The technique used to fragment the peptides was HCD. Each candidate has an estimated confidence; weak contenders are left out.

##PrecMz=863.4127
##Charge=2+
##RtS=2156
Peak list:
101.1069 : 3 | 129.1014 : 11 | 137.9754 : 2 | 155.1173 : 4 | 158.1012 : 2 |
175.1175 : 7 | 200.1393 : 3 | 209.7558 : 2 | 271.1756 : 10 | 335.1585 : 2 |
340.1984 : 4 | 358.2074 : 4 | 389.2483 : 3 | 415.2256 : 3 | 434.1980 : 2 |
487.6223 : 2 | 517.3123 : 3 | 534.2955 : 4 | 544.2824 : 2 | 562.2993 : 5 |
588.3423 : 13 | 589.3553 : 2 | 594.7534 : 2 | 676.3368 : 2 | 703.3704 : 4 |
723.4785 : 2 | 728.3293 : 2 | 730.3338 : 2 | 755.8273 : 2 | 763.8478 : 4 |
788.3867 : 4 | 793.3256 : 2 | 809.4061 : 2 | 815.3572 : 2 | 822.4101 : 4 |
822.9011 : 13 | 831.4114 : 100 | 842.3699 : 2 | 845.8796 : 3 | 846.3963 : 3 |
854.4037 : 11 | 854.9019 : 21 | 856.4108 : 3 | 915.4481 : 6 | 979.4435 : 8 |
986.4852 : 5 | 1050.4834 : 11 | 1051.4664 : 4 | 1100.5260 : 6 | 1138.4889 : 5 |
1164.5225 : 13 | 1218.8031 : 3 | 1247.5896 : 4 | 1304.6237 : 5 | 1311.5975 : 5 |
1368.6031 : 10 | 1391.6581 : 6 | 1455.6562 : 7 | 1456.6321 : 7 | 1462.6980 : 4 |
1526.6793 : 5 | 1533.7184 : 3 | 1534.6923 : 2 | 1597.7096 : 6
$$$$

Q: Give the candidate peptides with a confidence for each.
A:
1. KAASGFNAM[+15.9949]EDAQTLR: 0.99

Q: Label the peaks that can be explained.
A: {"101.1069": "a1", "175.1175": "y1", "200.1393": "b2", "271.1756": "b3", "340.1984": "b4-18", "358.2074": "b4", "389.2483": "y3", "415.2256": "b5", "517.3123": "y4", "544.2824": "b6-18", "562.2993": "b6", "588.3423": "y5", "676.3368": "b7", "703.3704": "y6", "728.3293": "y13^2+", "763.8478": "y14^2+", "831.4114": "parent-64^2+", "854.4037": "parent-18^2+", "854.9019": "parent-17^2+", "915.4481": "y8-64", "979.4435": "y8", "986.4852": "y9-64", "1050.4834": "y9", "1100.5260": "y10-64", "1138.4889": "b11", "1164.5225": "y10", "1247.5896": "y11-64", "1304.6237": "y12-64", "1311.5975": "y11", "1368.6031": "y12", "1391.6581": "y13-64", "1455.6562": "y13", "1526.6793": "y14", "1533.7184": "b15-18", "1534.6923": "b15-17", "1597.7096": "y15"}

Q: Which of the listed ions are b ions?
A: b2, b3, b4, b5, b6, b7 and b11.